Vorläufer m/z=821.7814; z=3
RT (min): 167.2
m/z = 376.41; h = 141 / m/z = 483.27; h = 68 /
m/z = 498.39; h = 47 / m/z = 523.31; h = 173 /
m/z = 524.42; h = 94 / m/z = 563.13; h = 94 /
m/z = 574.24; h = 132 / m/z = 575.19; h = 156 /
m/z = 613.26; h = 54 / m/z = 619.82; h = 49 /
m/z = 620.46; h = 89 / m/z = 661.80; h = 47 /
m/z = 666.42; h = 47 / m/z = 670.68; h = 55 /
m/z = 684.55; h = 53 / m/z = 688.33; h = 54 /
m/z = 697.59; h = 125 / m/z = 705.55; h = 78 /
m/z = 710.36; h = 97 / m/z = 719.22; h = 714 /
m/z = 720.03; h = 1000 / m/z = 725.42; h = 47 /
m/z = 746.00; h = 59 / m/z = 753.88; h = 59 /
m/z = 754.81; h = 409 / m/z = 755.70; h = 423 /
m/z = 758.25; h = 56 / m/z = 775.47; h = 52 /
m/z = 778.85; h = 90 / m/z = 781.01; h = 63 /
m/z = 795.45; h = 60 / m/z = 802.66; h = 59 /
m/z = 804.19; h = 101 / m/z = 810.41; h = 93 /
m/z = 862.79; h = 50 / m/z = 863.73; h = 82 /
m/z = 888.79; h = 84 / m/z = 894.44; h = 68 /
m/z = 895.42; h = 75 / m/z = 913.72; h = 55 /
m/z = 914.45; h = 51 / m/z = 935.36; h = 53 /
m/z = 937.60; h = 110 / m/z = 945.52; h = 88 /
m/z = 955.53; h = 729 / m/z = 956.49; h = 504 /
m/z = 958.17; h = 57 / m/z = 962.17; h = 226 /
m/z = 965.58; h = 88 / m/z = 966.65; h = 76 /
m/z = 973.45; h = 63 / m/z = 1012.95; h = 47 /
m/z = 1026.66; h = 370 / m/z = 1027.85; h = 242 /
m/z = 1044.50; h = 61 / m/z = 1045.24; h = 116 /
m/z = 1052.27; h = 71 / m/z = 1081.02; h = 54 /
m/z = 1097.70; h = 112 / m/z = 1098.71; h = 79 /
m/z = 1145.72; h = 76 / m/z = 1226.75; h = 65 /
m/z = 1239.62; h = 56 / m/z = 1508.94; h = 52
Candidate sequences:
* (tmt)-YFGLALAC(cam)IQAAPGLLAEAER (confidence 0.99)
Modified residues: a TMT 6/10/11-plex tag on the N-terminus and carbamidomethylation on C8
Monoisotopic mass: 2462.3195 Da
Matched intensity: 48%
Protein: tRNA-splicing endonuclease positive effector (PAPYR_10549, A0ABQ8U5S2)
Location: 392-412
Peak labels:
m/z = 376.41; h = 141; ion = ? / m/z = 483.27; h = 68; ion = ? /
m/z = 498.39; h = 47; ion = ? / m/z = 523.31; h = 173; ion = ? /
m/z = 524.42; h = 94; ion = ? / m/z = 563.13; h = 94; ion = ? /
m/z = 574.24; h = 132; ion = ? / m/z = 575.19; h = 156; ion = y5 /
m/z = 613.26; h = 54; ion = y12^2+ / m/z = 619.82; h = 49; ion = ? /
m/z = 620.46; h = 89; ion = ? / m/z = 661.80; h = 47; ion = ? /
m/z = 666.42; h = 47; ion = ? / m/z = 670.68; h = 55; ion = ? /
m/z = 684.55; h = 53; ion = ? / m/z = 688.33; h = 54; ion = y6 /
m/z = 697.59; h = 125; ion = ? / m/z = 705.55; h = 78; ion = ? /
m/z = 710.36; h = 97; ion = b4 / m/z = 719.22; h = 714; ion = b11^2+ /
m/z = 720.03; h = 1000; ion = ? / m/z = 725.42; h = 47; ion = ? /
m/z = 746.00; h = 59; ion = b12-H2O^2+ / m/z = 753.88; h = 59; ion = ? /
m/z = 754.81; h = 409; ion = b12^2+ / m/z = 755.70; h = 423; ion = ? /
m/z = 758.25; h = 56; ion = ? / m/z = 775.47; h = 52; ion = ? /
m/z = 778.85; h = 90; ion = ? / m/z = 781.01; h = 63; ion = ? /
m/z = 795.45; h = 60; ion = ? / m/z = 802.66; h = 59; ion = ? /
m/z = 804.19; h = 101; ion = ? / m/z = 810.41; h = 93; ion = ? /
m/z = 862.79; h = 50; ion = ? / m/z = 863.73; h = 82; ion = ? /
m/z = 888.79; h = 84; ion = b15^2+ / m/z = 894.44; h = 68; ion = b6 /
m/z = 895.42; h = 75; ion = ? / m/z = 913.72; h = 55; ion = ? /
m/z = 914.45; h = 51; ion = ? / m/z = 935.36; h = 53; ion = ? /
m/z = 937.60; h = 110; ion = y9-H2O or a7 / m/z = 945.52; h = 88; ion = b16^2+ /
m/z = 955.53; h = 729; ion = y9 / m/z = 956.49; h = 504; ion = y9 isotope /
m/z = 958.17; h = 57; ion = ? / m/z = 962.17; h = 226; ion = ? /
m/z = 965.58; h = 88; ion = b7 / m/z = 966.65; h = 76; ion = ? /
m/z = 973.45; h = 63; ion = ? / m/z = 1012.95; h = 47; ion = ? /
m/z = 1026.66; h = 370; ion = y10 / m/z = 1027.85; h = 242; ion = y10 isotope /
m/z = 1044.50; h = 61; ion = ? / m/z = 1045.24; h = 116; ion = b18^2+ /
m/z = 1052.27; h = 71; ion = ? / m/z = 1081.02; h = 54; ion = ? /
m/z = 1097.70; h = 112; ion = y11 / m/z = 1098.71; h = 79; ion = y11 isotope /
m/z = 1145.72; h = 76; ion = ? / m/z = 1226.75; h = 65; ion = ? /
m/z = 1239.62; h = 56; ion = ? / m/z = 1508.94; h = 52; ion = b12

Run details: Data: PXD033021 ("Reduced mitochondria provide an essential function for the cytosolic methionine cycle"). The sample material stems from Paratrimastix pyriformis. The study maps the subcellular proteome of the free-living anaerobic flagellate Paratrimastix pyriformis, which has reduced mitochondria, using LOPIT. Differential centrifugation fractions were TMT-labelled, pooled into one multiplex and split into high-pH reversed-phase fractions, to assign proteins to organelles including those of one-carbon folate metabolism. Cleaved with trypsin. Fragmentation: CID; instrument: Orbitrap Fusion. MS2 resolution: low (0.5 m/z tolerance).